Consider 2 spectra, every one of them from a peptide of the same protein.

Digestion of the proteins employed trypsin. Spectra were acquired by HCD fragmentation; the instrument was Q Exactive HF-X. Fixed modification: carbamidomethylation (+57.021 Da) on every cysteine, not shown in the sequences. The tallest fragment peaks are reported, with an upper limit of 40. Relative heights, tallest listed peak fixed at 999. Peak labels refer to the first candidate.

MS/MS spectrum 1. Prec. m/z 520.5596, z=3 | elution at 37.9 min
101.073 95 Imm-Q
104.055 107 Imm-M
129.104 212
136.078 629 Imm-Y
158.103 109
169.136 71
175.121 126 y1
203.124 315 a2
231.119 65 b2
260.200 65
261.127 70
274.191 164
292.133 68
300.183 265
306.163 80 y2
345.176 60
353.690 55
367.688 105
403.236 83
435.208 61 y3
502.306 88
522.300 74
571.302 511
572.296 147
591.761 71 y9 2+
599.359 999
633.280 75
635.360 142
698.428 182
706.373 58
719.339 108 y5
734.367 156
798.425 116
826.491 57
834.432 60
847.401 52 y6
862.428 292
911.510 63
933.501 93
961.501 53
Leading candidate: MVM(+15.99)GDYQFHEMR (prob. 95%)
Probably mixed in: RVGGSNYQVPVEVR (3+), giving 274.19 -> y2, 403.24 -> y3, 502.31 -> y4, 571.30 -> b6, 599.36 -> y5, 698.43 -> y6, 734.37 -> b7, 826.49 -> y7, 862.43 -> b8, 961.50 -> b9

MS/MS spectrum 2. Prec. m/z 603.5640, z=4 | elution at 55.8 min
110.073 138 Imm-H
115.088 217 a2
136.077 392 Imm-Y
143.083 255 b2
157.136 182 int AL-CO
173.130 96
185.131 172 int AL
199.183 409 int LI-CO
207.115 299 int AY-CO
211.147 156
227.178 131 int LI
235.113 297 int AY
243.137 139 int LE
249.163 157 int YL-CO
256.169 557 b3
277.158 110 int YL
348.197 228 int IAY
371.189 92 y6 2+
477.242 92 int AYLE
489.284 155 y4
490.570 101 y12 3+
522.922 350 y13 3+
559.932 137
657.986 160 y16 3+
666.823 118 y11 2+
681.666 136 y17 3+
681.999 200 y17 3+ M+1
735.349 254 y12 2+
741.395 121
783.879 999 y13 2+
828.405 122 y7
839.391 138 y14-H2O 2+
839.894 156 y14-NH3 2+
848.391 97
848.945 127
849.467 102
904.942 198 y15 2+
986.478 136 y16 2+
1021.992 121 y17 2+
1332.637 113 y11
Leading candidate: AALIAYLEPHFDELSHDSQVR (prob. 99%)

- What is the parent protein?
  Histidine--tRNA ligase (hisS, A0AAW9JWI3, Carnobacterium maltaromaticum).

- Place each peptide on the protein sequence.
  MVMGDYQFHEMR (29-40), AALIAYLEPHFDELSHDSQVR (179-199).

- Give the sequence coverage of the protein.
  The sequence coverage is 33 of 441 residues, equal to 7%.